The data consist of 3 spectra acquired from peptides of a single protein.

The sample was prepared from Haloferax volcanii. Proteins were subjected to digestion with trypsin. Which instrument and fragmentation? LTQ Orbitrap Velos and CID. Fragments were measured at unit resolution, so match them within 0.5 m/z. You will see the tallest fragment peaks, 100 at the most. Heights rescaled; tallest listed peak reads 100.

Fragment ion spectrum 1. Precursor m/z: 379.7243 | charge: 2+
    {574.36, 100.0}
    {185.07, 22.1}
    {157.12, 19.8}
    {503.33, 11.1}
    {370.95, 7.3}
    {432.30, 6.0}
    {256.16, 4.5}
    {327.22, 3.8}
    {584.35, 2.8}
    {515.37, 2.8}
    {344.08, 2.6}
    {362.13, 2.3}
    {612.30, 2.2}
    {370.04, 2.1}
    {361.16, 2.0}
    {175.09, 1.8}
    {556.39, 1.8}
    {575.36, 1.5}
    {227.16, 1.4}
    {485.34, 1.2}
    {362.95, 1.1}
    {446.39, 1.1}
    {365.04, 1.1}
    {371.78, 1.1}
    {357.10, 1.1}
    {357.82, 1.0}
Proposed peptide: ALAAGVEK - near certain
Fragment assignments: y4 (432.30), y5 (503.33), y6 (574.36), b2 (185.07), b3 (256.16), b4 (327.22), b7 (612.30), a2 (157.12), a7 (584.35), precursor-H2O++ (370.95), y6 isotope (575.36)

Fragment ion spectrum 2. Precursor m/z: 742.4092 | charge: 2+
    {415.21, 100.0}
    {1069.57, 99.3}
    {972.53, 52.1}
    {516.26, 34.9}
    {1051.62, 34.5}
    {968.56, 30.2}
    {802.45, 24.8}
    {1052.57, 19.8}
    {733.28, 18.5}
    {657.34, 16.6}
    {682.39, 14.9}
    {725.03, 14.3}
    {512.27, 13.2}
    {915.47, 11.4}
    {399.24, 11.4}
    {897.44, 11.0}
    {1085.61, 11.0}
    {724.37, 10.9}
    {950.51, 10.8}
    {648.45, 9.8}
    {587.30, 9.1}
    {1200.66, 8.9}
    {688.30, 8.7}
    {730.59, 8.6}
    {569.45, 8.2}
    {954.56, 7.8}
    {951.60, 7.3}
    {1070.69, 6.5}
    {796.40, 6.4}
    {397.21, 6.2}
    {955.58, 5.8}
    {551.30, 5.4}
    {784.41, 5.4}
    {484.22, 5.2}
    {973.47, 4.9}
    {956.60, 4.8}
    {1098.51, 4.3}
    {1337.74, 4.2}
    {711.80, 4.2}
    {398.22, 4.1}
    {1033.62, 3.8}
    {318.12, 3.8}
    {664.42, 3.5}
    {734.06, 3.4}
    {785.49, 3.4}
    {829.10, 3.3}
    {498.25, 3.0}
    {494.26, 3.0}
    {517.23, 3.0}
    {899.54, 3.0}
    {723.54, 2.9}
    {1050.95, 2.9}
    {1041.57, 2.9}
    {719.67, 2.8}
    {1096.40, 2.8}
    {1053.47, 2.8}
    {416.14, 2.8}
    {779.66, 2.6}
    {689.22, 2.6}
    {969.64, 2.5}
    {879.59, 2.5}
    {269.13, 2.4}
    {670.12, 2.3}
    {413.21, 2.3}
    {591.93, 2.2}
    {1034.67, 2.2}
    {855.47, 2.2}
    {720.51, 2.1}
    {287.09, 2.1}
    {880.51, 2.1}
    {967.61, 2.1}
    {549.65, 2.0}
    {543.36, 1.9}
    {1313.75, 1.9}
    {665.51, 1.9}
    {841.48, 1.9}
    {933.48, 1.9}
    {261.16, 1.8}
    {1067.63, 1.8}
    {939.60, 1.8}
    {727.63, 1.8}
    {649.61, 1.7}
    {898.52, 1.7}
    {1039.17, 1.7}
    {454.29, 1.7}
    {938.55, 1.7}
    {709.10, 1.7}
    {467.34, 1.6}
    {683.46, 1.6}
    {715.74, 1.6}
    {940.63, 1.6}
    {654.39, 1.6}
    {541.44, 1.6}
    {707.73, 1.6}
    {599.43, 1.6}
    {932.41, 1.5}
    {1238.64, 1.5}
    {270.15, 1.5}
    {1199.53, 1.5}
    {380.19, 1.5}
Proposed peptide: AVLDIGLNTATPGNK - near certain
Fragment assignments: y2 (261.16), y3 (318.12), y4 (415.21), y5 (516.26), y6 (587.30), y7 (688.30), y8 (802.45), y9 (915.47), y10 (972.53), y11 (1085.61), y12 (1200.66), y13++ (657.34), b4 (399.24), b5 (512.27), b6 (569.45), b7 (682.39), b8 (796.40), b10 (968.56), b11 (1069.57), b14 (1337.74), y4-H2O (397.21), y5-H2O (498.25), y8-H2O (784.41), y10-H2O (954.56), y13-H2O++ (648.45), b5-H2O (494.26), b6-H2O (551.30), b7-H2O (664.42), b9-H2O (879.59), b10-H2O (950.51), b11-H2O (1051.62), a5 (484.22), a11 (1041.57), b9 or y9-H2O (897.44), precursor-H2O++ (733.28), y4 isotope (416.14), y5 isotope (517.23), b7-H2O isotope (665.51), b7 isotope (683.46), y7 isotope (689.22), y8-H2O isotope (785.49), y10-H2O isotope (955.58), b10 isotope (969.64), y10 isotope (973.47), b11 isotope (1070.69)

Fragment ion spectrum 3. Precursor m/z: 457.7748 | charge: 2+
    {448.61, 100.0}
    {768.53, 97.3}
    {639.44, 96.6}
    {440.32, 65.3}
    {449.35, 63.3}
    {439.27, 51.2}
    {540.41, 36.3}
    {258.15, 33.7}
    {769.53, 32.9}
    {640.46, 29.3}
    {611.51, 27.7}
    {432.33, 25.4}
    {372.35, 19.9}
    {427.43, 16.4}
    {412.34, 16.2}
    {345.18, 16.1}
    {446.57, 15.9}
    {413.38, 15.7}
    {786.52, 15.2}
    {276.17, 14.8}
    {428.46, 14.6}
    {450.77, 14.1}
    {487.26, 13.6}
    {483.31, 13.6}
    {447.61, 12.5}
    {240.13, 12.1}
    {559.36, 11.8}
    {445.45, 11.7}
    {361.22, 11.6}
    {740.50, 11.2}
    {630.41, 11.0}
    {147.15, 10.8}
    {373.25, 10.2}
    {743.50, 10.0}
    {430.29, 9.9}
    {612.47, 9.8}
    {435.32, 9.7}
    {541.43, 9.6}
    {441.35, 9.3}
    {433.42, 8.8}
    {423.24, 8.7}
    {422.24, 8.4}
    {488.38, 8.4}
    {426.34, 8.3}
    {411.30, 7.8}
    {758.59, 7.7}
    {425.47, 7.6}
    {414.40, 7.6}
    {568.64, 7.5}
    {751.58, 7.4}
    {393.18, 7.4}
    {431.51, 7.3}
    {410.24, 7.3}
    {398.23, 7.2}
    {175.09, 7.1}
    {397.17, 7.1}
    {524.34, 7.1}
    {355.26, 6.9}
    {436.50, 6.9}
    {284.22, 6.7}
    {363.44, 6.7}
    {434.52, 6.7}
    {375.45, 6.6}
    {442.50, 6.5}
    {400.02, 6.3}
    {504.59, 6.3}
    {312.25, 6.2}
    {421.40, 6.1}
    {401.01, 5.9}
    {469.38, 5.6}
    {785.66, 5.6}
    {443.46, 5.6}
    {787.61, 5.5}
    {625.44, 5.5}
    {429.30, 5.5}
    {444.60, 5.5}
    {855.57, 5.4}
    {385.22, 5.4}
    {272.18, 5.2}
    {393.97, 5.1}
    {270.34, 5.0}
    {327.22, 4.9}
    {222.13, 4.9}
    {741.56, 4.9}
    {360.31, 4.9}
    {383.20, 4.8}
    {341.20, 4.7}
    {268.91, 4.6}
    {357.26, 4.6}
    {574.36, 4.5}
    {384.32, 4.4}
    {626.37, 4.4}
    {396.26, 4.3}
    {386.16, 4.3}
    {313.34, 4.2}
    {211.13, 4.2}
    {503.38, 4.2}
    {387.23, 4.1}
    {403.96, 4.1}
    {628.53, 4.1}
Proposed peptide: RALAAGVEK - near certain
Fragment assignments: y1 (147.15), y2 (276.17), y4 (432.33), y5 (503.38), y6 (574.36), y8 (758.59), b3 (341.20), b4 (412.34), b5 (483.31), b6 (540.41), b7 (639.44), b8 (768.53), y3-H2O (357.26), b2-NH3 (211.13), a7 (611.51), y8-H2O or a8 (740.50), precursor-H2O++ (448.61), y4 isotope (433.42), b6 isotope (541.43), b7 isotope (640.46), b8 isotope (769.53)

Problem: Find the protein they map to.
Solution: Large ribosomal subunit protein uL18 (rpl18, P50563).

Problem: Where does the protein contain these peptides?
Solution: RALAAGVEK (92-100), ALAAGVEK (93-100), AVLDIGLNTATPGNK (101-115).

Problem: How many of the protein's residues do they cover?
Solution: 24/184 residues (13%).